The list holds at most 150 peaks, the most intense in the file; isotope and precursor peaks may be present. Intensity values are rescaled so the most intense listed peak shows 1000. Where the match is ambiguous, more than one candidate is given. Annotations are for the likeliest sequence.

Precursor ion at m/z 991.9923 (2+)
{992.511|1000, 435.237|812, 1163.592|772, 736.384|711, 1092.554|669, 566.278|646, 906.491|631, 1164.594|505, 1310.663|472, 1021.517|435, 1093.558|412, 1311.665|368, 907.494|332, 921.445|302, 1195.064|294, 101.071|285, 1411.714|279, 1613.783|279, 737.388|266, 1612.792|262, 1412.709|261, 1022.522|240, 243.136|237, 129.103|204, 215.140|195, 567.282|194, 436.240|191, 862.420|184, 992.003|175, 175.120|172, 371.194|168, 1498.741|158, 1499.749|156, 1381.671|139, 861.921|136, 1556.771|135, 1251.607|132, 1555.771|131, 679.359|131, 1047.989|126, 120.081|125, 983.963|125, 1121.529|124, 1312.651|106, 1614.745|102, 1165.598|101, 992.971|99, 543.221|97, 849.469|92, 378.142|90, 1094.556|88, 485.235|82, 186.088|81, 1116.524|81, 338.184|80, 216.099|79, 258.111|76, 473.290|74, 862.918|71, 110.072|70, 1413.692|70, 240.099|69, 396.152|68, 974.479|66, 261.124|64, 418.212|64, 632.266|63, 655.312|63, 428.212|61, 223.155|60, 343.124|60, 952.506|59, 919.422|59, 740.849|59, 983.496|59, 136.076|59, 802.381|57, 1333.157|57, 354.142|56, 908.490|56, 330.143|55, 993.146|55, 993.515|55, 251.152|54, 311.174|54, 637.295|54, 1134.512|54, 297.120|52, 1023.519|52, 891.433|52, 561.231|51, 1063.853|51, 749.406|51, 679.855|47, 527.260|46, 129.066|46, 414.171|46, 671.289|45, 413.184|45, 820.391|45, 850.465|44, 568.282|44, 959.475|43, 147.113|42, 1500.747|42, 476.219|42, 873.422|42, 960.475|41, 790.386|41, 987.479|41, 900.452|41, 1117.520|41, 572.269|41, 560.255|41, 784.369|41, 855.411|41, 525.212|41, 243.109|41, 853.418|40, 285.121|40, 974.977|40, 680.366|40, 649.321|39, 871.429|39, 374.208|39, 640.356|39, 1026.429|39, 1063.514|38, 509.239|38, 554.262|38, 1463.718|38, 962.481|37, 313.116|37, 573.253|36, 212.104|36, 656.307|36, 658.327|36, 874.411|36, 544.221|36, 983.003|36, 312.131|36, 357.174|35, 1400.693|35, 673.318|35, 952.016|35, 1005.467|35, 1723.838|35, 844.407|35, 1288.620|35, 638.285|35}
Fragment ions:
- imm Q, 101.07
- imm F, 120.08
- imm Y, 136.08
- y1, 175.12
- QG internal, 186.09
- a2, 215.14
- EQ-H2O internal, 240.10
- QGG internal, 243.11
- b2, 243.14
- EQ internal, 258.11
- PY internal, 261.12
- QGGS internal, 330.14
- y2, 338.18
- b3, 371.19
- y3-NH3, 418.21
- b4, 428.21
- y3, 435.24
- y3 isotope, 436.24
- b5, 485.24
- b6-H2O, 554.26
- y4, 566.28
- y4 isotope, 567.28
- y4 2nd isotope, 568.28
- b6, 572.27
- b7-H2O, 655.31
- b7, 673.32
- y5, 679.36
- y5 isotope, 680.37
- y6, 736.38
- y6 isotope, 737.39
- b8-H2O, 802.38
- b8, 820.39
- y7, 849.47
- y17-H2O++, 861.92
- y17-NH3++, 862.42
- y17-NH3++ isotope, 862.92
- b9-H2O, 873.42
- b9, 891.43
- y8, 906.49
- y8 isotope, 907.49
- y8 2nd isotope, 908.49
- y9, 1021.52
- y9 isotope, 1022.52
- y9 2nd isotope, 1023.52
- y10, 1092.55
- y10 isotope, 1093.56
- y10 2nd isotope, 1094.56
- b12, 1134.51
- y11, 1163.59
- y11 isotope, 1164.59
- y11 2nd isotope, 1165.60
- y12, 1310.66
- y12 isotope, 1311.67
- y13, 1411.71
- y13 isotope, 1412.71
- y14, 1498.74
- y14 isotope, 1499.75
- y14 2nd isotope, 1500.75
- y15, 1555.77
- y15 isotope, 1556.77
- y16, 1612.79
- y16 isotope, 1613.78
Candidate: LEQGGSTFAADGIGIMPYR
Assignment confidence: 0.99
Modifications: none | Chemical formula: C87H135N23O28S | Precursor error: +6.7 ppm | Share of listed intensity explained: 66% | Bond coverage: 17 of 18 | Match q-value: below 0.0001 | Taxon: Nitratidesulfovibrio vulgaris | Observed mass: 1981.970 Da

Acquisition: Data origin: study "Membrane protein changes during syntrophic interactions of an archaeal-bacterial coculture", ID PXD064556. Species in the dataset: Nitratidesulfovibrio vulgaris str. Hildenborough and Methanococcus maripaludis S2. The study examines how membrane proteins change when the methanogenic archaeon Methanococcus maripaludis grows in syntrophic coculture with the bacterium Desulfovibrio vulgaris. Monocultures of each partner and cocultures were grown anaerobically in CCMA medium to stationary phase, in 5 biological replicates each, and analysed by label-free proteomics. The sample: material: whole cells; medium: CCMA medium, anaerobic, 37 °C; time: stationary phase. The sample was digested using trypsin. Fragmentation: HCD; instrument: Orbitrap Exploris 480.